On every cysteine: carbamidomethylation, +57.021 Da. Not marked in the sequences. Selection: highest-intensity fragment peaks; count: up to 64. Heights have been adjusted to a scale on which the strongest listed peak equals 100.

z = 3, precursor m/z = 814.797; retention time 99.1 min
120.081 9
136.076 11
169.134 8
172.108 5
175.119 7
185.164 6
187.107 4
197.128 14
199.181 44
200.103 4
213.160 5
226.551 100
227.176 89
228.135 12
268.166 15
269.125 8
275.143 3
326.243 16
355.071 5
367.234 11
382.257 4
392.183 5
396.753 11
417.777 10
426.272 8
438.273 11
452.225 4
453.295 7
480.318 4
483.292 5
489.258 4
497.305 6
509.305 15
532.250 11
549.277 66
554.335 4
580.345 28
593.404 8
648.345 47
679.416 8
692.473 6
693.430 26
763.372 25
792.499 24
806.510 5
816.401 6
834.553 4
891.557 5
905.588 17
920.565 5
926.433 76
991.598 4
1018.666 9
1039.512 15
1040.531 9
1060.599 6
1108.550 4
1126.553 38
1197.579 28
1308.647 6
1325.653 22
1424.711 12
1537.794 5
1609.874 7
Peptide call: IIVPVAVAAALVQASIYDVPGGYR
Confidence: confident, 99%
Other contenders: n/a
Molecular formula: C114H184N28O31
Cleavages seen: 17 of 23
Source protein: Prohibitin (FOMPIDRAFT_1021898, S8EGB5)
Protein positions: 9-32
Observed mass: 2441.369 Da
Residues the ladder does not order: P4-A6, G21-Y23
Matched peaks:
Y immonium 136.08
internal VP-28 169.13
internal QA-28 172.11
y1 175.12
internal IV-28 185.16
internal VP 197.13
a2 199.18
internal QA 200.10
internal IV 213.16
b2 227.18
internal VQ 228.14
internal PVA 268.17
y5^2 275.14
b3 326.24
internal VPVA 367.23
internal IYD 392.18
internal PVAVA 438.27
y4 452.23
internal PVAVAA 509.31
y5-17 532.25
y5 549.28
b6 593.40
y6 648.35
b7 692.47
y7 763.37
b9 834.55
b10 905.59
y8 926.43
b11 1018.67
y9 1039.51
y10-18 1108.55
y10 1126.55
y11 1197.58
y12-17 1308.65
y12 1325.65
y13 1424.71
y14 1537.79

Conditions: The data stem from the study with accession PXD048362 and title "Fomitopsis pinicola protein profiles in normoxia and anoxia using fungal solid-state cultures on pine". Species: Fomitopsis pinicola. Proteins were cut into peptides with trypsin. Acquisition was done on Orbitrap Exploris 480.